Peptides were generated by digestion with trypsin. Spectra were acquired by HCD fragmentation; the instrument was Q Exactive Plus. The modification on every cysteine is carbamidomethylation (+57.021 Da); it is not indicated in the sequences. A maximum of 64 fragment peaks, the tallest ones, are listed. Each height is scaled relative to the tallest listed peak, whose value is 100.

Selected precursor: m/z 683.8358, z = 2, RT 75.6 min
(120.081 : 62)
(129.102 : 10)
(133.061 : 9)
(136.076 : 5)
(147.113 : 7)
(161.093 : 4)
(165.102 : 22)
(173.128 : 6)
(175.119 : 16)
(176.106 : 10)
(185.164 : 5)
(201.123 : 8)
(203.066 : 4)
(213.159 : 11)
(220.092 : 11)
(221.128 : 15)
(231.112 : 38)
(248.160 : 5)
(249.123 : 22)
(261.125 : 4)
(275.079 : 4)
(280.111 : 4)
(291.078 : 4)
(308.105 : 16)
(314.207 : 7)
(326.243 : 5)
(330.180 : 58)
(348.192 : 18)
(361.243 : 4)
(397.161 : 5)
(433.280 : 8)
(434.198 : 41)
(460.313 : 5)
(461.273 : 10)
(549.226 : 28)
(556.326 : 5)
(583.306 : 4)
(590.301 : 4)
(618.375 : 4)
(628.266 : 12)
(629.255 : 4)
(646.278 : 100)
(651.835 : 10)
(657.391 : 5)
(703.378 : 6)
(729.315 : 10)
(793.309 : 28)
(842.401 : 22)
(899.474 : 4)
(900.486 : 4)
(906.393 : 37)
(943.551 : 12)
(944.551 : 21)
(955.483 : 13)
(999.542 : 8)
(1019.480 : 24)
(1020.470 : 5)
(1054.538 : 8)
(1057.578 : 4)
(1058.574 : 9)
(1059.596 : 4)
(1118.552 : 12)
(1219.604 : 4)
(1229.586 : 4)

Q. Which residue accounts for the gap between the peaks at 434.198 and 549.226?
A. The residue matching the gap of 115.028 is asparagine (N) with deamidation, residue mass 115.027.

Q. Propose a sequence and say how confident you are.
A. FTVLLM[+15.9949]PN[+0.9840]GSDR
Probability correct: 99%
Could also be: none

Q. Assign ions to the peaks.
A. 120.081 (imm. F); 173.128 (internal-TV-CO); 175.119 (y1); 185.164 (internal-VL-CO); 201.123 (internal-TV); 203.066 (internal-SD); 213.159 (internal-VL); 221.128 (a2); 231.112 (b2-H2O); 249.123 (b2); 261.125 (internal-LM[+15.9949]); 314.207 (internal-TVL); 326.243 (internal-VLL); 330.180 (b3-H2O); 348.192 (b3); 397.161 (y7(2+)); 433.280 (a4); 434.198 (y4); 461.273 (b4); 549.226 (y5); 628.266 (y6-H2O); 629.255 (y6-NH3); 646.278 (y6); 651.835 (prec-CH4SO(2+)); 703.378 (b6-H2O); 729.315 (y7-CH4SO); 793.309 (y7); 842.401 (y8-CH4SO); 906.393 (y8); 955.483 (y9-CH4SO); 1019.480 (y9); 1118.552 (y10); 1219.604 (y11)

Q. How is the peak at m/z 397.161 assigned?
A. The ion observed at m/z 397.161 is y7(2+). It represents the last 7 residues (MPNGSDR), charge 2+.